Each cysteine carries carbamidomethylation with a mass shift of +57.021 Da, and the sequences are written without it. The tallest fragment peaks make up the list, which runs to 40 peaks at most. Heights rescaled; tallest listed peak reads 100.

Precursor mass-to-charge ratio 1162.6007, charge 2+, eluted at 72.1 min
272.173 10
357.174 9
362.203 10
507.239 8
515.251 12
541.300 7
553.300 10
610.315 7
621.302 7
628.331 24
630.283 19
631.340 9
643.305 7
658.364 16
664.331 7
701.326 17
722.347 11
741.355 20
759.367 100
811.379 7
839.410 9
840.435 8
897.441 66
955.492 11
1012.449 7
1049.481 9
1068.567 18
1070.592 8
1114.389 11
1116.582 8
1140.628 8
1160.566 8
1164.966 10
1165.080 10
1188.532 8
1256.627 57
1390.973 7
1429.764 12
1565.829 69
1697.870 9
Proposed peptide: EGAVSALMPVLPYVPVAPDAGDR, probability 0.90
Modified residues: none
Monoisotopic mass: 2323.1882 Da
Precursor mass error: -0.6 ppm
Bond coverage: 9 of 22
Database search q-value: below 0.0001
Explained peaks: {"357.174": "b4", "515.251": "b6", "610.315": "b7-18", "628.331": "b7", "630.283": "y6", "701.326": "y7", "741.355": "b8-18", "759.367": "b8", "840.435": "y16-17^2+", "897.441": "y9", "955.492": "b10", "1068.567": "b11", "1256.627": "y12", "1565.829": "y15"}

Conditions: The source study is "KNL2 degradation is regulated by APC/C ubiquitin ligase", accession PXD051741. Source species: Arabidopsis thaliana. The sample: extract: IgG bead affinity purification, in-gel tryptic digest. Proteolytic enzyme: trypsin. The peptides were measured on maXis.